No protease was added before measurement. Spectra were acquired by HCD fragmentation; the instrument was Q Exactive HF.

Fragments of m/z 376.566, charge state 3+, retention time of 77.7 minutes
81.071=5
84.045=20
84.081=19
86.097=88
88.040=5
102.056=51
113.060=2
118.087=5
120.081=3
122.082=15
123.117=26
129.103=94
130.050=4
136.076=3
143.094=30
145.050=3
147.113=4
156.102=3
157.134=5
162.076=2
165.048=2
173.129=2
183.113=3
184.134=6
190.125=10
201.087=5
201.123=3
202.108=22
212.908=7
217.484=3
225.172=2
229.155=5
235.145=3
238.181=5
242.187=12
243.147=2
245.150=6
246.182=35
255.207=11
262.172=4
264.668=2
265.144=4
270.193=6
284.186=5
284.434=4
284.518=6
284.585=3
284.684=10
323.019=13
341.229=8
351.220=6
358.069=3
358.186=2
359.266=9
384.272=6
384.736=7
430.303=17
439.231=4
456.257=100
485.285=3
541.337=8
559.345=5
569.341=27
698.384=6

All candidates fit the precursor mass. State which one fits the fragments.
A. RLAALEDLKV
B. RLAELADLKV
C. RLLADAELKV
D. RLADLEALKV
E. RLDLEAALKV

(D)
A count of matched b and y ions gives 5 for A, 5 for B, 6 for C, 10 for D and 6 for E.

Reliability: 99%
Assigned peaks:
y1+	118.09
y2+	246.18
y3+	359.27
y4+	430.30
y5+	559.35
b2+	270.19
b3+	341.23
b4+	456.26
b5+	569.34
b6+	698.38
y2-NH3+	229.16
y5-H2O+	541.34
b4-NH3+	439.23
internal EA	201.09
internal LK	242.19
immonium E-H2O	84.05
immonium K-NH3	84.08
immonium L/I	86.10
immonium D	88.04
immonium E	102.06